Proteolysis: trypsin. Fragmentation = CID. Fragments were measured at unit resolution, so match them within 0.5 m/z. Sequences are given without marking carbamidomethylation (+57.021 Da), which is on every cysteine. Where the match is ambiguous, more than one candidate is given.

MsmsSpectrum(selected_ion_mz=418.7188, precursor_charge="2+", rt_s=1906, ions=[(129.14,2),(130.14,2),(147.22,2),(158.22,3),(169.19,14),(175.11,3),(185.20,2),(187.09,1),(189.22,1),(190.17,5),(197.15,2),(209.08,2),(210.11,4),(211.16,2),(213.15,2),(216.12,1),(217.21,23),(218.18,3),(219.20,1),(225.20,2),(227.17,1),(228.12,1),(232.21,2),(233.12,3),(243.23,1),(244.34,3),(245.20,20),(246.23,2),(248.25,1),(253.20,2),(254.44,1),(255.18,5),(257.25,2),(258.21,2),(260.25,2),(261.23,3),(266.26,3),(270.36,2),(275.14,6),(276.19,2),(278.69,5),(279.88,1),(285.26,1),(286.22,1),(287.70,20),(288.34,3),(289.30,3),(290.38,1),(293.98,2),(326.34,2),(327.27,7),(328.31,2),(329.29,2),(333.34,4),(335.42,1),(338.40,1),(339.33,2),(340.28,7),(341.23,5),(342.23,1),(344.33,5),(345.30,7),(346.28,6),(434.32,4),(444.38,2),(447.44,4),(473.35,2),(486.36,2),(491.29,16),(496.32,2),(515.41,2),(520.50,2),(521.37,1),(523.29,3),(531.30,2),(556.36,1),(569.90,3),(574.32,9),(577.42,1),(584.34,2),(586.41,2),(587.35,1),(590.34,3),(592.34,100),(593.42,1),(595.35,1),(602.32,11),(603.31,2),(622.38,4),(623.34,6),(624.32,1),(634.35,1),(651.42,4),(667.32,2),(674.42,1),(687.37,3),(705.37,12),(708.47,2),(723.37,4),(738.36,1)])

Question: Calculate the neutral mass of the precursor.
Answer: In daltons, 835.423, from (m/z − 1.00728) × 2.

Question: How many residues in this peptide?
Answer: The peptide has 8 residues.

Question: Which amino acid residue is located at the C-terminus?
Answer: R = arginine.

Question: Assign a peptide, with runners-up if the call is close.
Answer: IMTGTTGR
Posterior probability: 99%

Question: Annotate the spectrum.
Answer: 175.11 = y1 +R, 232.21 = y2 +G, 333.34 = y3 +T, 434.32 = y4 +T, 491.29 = y5 +G, 592.34 = y6 +T, 723.37 = y7 +M, 245.20 = b2 +IM, 473.35 = y5-H2O, 574.32 = y6-H2O, 287.70 = y6-H2O++, 705.37 = y7-H2O, 217.21 = a2, 593.42 = y6 isotope

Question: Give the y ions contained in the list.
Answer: y1, y2, y3, y4, y5, y6 and y7.

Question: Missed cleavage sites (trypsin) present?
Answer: The peptide contains none.